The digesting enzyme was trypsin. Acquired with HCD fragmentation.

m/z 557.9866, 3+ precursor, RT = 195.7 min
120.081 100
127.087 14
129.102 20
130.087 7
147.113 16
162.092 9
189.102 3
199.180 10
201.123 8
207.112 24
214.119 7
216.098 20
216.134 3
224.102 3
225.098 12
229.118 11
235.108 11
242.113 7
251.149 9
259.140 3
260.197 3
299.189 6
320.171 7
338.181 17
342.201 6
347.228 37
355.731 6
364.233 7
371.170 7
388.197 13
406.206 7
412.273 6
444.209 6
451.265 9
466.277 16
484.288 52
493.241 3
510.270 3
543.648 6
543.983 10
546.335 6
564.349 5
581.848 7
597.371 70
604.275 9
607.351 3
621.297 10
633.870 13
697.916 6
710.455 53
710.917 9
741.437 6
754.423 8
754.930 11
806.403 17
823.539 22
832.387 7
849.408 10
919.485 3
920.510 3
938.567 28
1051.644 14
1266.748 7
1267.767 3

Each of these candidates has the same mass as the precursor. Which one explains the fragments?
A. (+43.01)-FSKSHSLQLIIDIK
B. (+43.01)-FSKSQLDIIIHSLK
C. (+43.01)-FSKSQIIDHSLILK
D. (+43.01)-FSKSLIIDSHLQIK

It is B, (+43.01)-FSKSQLDIIIHSLK.

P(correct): 0.99
Annotated peaks: immonium F = 120.081, y5 = 597.371, y6 = 710.455, y4 = 484.288, y3 = 347.228, y8 = 938.567, y7 = 823.539, int. SQ = 216.098, y1-H2O = 129.102, int. IHS = 338.181, y1 = 147.113, y4-H2O = 466.277, y9 = 1051.644, b3-H2O = 388.197, y11^2 = 633.870, int. HS = 225.098, b13-H2O^2 13C = 754.930, int. LD = 229.118, b5 = 621.297, b7 = 849.408, int. IH = 251.149, int. IIHS = 451.265, b5-NH3 = 604.275, int. SL = 201.123, b13-H2O^2 = 754.423, int. IIH = 364.233, b7-NH3 = 832.387, y10-NH3^2 = 581.848, int. IHS-H2O = 320.171, y11 = 1266.748, b3 = 406.206, y1-NH3 = 130.087, y5^2 = 299.189, int. SQLD = 444.209, y12^2 = 697.916, y7^2 = 412.273, y6^2 = 355.731, y13^2 = 741.437, int. LDI = 342.201, int. SK = 216.134, b4 = 493.241, y2 = 260.197